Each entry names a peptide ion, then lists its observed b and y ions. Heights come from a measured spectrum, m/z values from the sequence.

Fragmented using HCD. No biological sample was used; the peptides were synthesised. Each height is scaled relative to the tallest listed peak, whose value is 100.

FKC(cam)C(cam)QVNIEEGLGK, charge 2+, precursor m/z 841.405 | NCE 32
147.113 = 20 <y1>
204.134 = 100 <y2>
276.171 = 60 <b2>
317.218 = 22 <y3>
374.240 = 73 <y4>
436.201 = 49 <b3>
469.205 = 4 <b7^2+>
503.282 = 56 <y5>
632.325 = 65 <y6>
683.300 = 5 <b11^2+>
703.824 = 7 <y12^2+>
724.291 = 10 <b5>
745.409 = 26 <y7>
767.871 = 43 <y13^2+>
823.359 = 23 <b6>
859.452 = 73 <y8>
937.402 = 15 <b7>
958.520 = 42 <y9>
1050.486 = 12 <b8>
1086.579 = 26 <y10>
1179.529 = 9 <b9>
1246.610 = 35 <y11>
1365.593 = 12 <b11>
1406.640 = 71 <y12>
1478.677 = 10 <b12>

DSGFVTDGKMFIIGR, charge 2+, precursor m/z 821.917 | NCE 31
175.119 = 6 <y1>
203.066 = 5 <b2>
232.140 = 20 <y2>
260.088 = 23 <b3>
345.224 = 17 <y3>
407.156 = 55 <b4>
458.309 = 12 <y4>
461.271 = 5 <y8^2+>
506.225 = 12 <b5>
518.784 = 5 <y9^2+>
569.308 = 23 <y10^2+>
605.377 = 17 <y5>
607.272 = 5 <b6>
618.842 = 29 <y11^2+>
692.376 = 12 <y12^2+>
720.887 = 20 <y13^2+>
722.299 = 3 <b7>
736.417 = 33 <y6>
764.403 = 23 <y14^2+>
864.512 = 8 <y7>
907.416 = 3 <b9>
921.534 = 47 <y8>
1036.561 = 36 <y9>
1038.456 = 5 <b10>
1137.609 = 100 <y10>
1185.525 = 3 <b11>
1236.677 = 39 <y11>
1298.609 = 3 <b12>
1383.745 = 2 <y12>
1440.767 = 3 <y13>

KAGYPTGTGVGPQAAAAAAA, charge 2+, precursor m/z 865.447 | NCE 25
161.092 = 5 <y2>
200.139 = 6 <b2>
232.129 = 5 <y3>
257.161 = 3 <b3>
303.166 = 6 <y4>
374.203 = 5 <y5>
420.224 = 29 <b4>
445.241 = 2 <y6>
607.812 = 9 <b13^2+>
618.325 = 3 <b6>
643.330 = 29 <b14^2+>
675.346 = 4 <b7>
678.849 = 60 <b15^2+>
714.367 = 77 <b16^2+>
741.389 = 16 <y9>
749.886 = 100 <b17^2+>
776.394 = 44 <b8>
785.405 = 87 <b18^2+>
798.410 = 5 <y10>
820.923 = 40 <b19^2+>
833.415 = 4 <b9>
932.484 = 19 <b10>
954.500 = 3 <y12>
989.505 = 9 <b11>
1214.616 = 6 <b13>
1285.654 = 3 <b14>
1310.670 = 4 <y16>
1356.691 = 7 <b15>
1427.728 = 6 <b16>
1498.765 = 2 <b17>

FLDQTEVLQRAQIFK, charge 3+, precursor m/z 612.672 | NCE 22
261.160 = 20 <b2>
294.181 = 1 <y2>
376.187 = 4 <b3>
502.306 = 1 <y8^2+>
504.245 = 2 <b4>
551.840 = 2 <y9^2+>
616.362 = 6 <y10^2+>
666.885 = 12 <y11^2+>
730.915 = 11 <y12^2+>
788.428 = 100 <y13^2+>
844.970 = 12 <y14^2+>

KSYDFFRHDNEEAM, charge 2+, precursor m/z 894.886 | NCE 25
150.058 = 2 <y1>
221.095 = 3 <y2>
350.138 = 2 <y3>
379.198 = 2 <b3>
494.225 = 18 <b4>
593.224 = 6 <y5>
598.778 = 4 <b9^2+>
655.799 = 9 <b10^2+>
720.321 = 28 <b11^2+>
784.842 = 88 <b12^2+>
787.322 = 11 <y12^2+>
788.361 = 4 <b6>
820.360 = 100 <b13^2+>
830.838 = 27 <y13^2+>
845.309 = 6 <y7>
944.462 = 5 <b7>
1001.411 = 6 <y8>
1081.521 = 6 <b8>
1148.479 = 5 <y9>
1196.548 = 14 <b9>
1295.547 = 12 <y10>
1410.574 = 3 <y11>

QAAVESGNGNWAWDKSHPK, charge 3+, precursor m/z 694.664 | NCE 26
200.103 = 13 <b2>
244.166 = 13 <y2>
271.140 = 10 <b3>
370.208 = 7 <b4>
663.323 = 7 <y11^2+>
748.855 = 20 <y13^2+>
792.371 = 60 <y14^2+>
856.892 = 100 <y15^2+>
897.458 = 10 <y7>
906.427 = 23 <y16^2+>
941.945 = 37 <y17^2+>
968.495 = 10 <y8>
977.464 = 7 <y18^2+>

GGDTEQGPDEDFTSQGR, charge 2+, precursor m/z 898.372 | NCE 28
175.119 = 3 <y1>
230.077 = 3 <b3>
232.140 = 18 <y2>
331.125 = 14 <b4>
360.199 = 9 <y3>
447.231 = 25 <y4>
460.167 = 22 <b5>
548.279 = 19 <y5>
576.252 = 4 <y10^2+>
588.226 = 24 <b6>
604.763 = 3 <y11^2+>
645.247 = 15 <b7>
668.792 = 19 <y12^2+>
695.347 = 19 <y6>
733.313 = 5 <y13^2+>
783.837 = 5 <y14^2+>
810.374 = 20 <y7>
857.327 = 2 <b9>
939.417 = 13 <y8>
986.370 = 4 <b10>
1054.444 = 4 <y9>
1101.397 = 2 <b11>
1151.496 = 56 <y10>
1208.518 = 100 <y11>
1248.465 = 2 <b12>
1336.576 = 13 <y12>
1349.513 = 2 <b13>
1465.619 = 3 <y13>

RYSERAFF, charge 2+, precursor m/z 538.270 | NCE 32
166.086 = 86 <y1>
313.155 = 33 <y2>
320.172 = 23 <b2>
346.677 = 82 <b5^2+>
382.196 = 33 <b6^2+>
407.204 = 14 <b3>
455.730 = 48 <b7^2+>
536.246 = 38 <b4>
540.293 = 21 <y4>
756.367 = 61 <y6>
919.431 = 100 <y7>

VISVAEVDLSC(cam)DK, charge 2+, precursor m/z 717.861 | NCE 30
147.113 = 3 <y1>
213.160 = 45 <b2>
262.140 = 4 <y2>
300.192 = 20 <b3>
422.170 = 17 <y3>
470.297 = 2 <b5>
509.202 = 28 <y4>
599.340 = 1 <b6>
622.286 = 24 <y5>
737.313 = 36 <y6>
836.382 = 31 <y7>
965.424 = 41 <y8>
1036.462 = 88 <y9>
1135.530 = 20 <y10>
1222.562 = 100 <y11>
1335.646 = 3 <y12>

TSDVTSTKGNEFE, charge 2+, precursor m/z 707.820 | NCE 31
148.060 = 30 <y1>
189.087 = 24 <b2>
295.129 = 37 <y2>
304.114 = 100 <b3>
403.182 = 19 <b4>
504.230 = 9 <b5>
560.759 = 7 <b11^2+>
723.331 = 10 <y6>
820.405 = 5 <b8>
824.378 = 19 <y7>
911.411 = 42 <y8>
991.469 = 6 <b10>
1012.458 = 77 <y9>
1111.527 = 15 <y10>
1120.512 = 23 <b11>
1226.554 = 16 <y11>